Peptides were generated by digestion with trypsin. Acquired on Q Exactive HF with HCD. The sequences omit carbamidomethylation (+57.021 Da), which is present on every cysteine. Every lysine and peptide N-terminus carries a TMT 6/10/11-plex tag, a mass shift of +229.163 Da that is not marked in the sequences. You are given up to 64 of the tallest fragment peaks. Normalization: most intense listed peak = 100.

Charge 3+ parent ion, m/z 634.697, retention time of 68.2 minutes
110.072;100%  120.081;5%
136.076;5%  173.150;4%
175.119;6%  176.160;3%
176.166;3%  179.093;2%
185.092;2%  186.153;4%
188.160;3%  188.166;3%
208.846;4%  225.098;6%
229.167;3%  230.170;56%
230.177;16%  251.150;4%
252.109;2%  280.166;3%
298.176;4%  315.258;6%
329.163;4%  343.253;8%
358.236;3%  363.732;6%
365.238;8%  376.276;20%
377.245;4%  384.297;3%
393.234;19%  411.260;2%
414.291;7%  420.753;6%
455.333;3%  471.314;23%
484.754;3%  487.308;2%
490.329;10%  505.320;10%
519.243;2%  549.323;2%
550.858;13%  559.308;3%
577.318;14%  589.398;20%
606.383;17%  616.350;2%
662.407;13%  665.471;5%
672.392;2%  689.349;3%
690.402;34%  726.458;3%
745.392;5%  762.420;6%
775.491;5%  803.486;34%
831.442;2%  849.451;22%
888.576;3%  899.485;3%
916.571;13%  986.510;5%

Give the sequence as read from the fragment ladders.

Precursor m/z 634.697, charge 3+, neutral mass 1901.069 Da.

From a start of water plus a proton (19.018), the y ions read from the C-terminal end:
y1 376.276: +357.258 = K(+229.16)
y2 505.320: +129.044 = E
y4 762.420: +257.100 = a gap consistent with A + W, or C(+57.02) + P, or E + Q
y5 849.451: +87.031 = S
y6 986.510: +137.059 = H
From the last y ion to the whole peptide (MH+): 915.57 = unidentified residues

We read the b series from the N-terminus, starting from a proton (1.007):
b1 393.234: +392.227 = Y with the terminal +229.16
b3 577.318: +184.084 = a gap consistent with P + S
b4 690.402: +113.084 = L/I
b5 803.486: +113.084 = L/I
b6 916.571: +113.085 = L/I

Together the steps give Y<184.084>LLLHS<257.100>EK, with each open stretch written as its mass. L stands for leucine or isoleucine, which have the same mass.

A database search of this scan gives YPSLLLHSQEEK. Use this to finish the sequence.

184.084 Da is PS, whose residues add up to 184.085.
257.100 Da is QE, whose residues add up to 257.101.
Whole peptide: calculated 1901.066 Da, measured 1901.069.

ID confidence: 99%
Ions assigned: 110.07 -> Imm-H; 136.08 -> Imm-Y; 185.09 -> internal-PS; 225.10 -> internal-HS; 230.17 -> cleaved tag; 251.15 -> internal-LH; 280.17 -> internal-PSL-H2O; 298.18 -> internal-PSL; 365.24 -> a1; 376.28 -> y1; 393.23 -> b1; 411.26 -> internal-PSLL; 484.75 -> y6-H2O++; 487.31 -> y2-H2O; 505.32 -> y2; 549.32 -> a3; 559.31 -> b3-H2O; 577.32 -> b3; 616.35 -> y3-H2O; 662.41 -> a4; 672.39 -> b4-H2O; 690.40 -> b4; 745.39 -> y4-NH3; 762.42 -> y4; 775.49 -> a5; 803.49 -> b5; 831.44 -> y5-H2O; 849.45 -> y5; 888.58 -> a6; 916.57 -> b6; 986.51 -> y6